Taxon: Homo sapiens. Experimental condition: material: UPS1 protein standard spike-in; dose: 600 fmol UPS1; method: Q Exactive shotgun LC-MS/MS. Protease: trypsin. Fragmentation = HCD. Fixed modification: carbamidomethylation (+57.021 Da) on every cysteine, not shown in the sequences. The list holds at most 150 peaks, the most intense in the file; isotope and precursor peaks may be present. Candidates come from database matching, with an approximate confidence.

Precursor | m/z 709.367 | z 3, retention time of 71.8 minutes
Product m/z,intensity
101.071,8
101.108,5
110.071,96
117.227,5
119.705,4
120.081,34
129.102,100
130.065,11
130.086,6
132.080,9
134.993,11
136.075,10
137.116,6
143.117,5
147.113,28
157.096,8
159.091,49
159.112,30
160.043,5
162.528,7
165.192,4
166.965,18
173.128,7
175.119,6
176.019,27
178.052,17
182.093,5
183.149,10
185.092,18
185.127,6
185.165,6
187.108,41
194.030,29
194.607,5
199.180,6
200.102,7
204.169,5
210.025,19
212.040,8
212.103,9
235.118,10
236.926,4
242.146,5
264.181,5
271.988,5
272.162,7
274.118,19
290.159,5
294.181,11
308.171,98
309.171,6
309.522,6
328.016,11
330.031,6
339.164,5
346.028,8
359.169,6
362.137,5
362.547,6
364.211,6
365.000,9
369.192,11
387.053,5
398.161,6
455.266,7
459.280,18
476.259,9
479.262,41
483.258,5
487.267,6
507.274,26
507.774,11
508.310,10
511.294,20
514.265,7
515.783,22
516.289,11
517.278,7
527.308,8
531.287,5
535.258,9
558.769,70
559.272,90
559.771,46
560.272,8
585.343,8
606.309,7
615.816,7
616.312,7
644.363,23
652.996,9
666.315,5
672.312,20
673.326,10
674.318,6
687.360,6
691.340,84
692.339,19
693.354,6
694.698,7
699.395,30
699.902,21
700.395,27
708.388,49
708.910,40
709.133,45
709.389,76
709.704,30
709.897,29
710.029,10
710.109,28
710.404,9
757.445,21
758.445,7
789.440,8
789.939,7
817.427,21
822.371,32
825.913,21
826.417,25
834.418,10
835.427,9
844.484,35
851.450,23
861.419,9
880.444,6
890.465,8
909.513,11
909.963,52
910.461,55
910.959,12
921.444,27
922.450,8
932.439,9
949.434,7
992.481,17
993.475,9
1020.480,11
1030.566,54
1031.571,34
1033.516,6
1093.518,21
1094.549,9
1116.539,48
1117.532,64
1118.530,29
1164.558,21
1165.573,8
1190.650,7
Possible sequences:
1. IGHPAPNFKATAVMPDGQFK | 0.99
PTMs: none
Elemental formula: C97H148N26O26S
Backbone bonds with an ion: 14 of 19
From protein: Peroxiredoxin-1 (PRDX1, Q06830)
Position in protein: 8-27
Measured neutral mass: 2125.079 Da
Residues the ladder does not order: I1-H3, P6-N7, P15-D16, G17-Q18
Peaks accounted for: Q immonium (101.071), K immonium (101.108), H immonium (110.071), F immonium (120.081), y1-H2O (129.102), y1-NH3 (130.086), a2 (143.117), y1 (147.113), b3-H2O (290.159), y2 (294.181), b3 (308.171), b3 13C (309.171), PNF internal (359.169), b5 (476.259), y4 (479.262), PNFK internal (487.267), b10^2 (517.278), y6-H2O (673.326), y6-NH3 (674.318), b7 (687.360), y6 (691.340), y6 13C (692.339), y7 (822.371), y15^2 (825.913), y15^2 13C (826.417), b8 (834.418), b8 13C (835.427), y16^2 (861.419), y17^2 (909.963), y17^2 13C (910.461), y17^2 13C2 (910.959), y8 (921.444), y8 13C (922.450), y9 (992.481), y10 (1093.518), y11 (1164.558)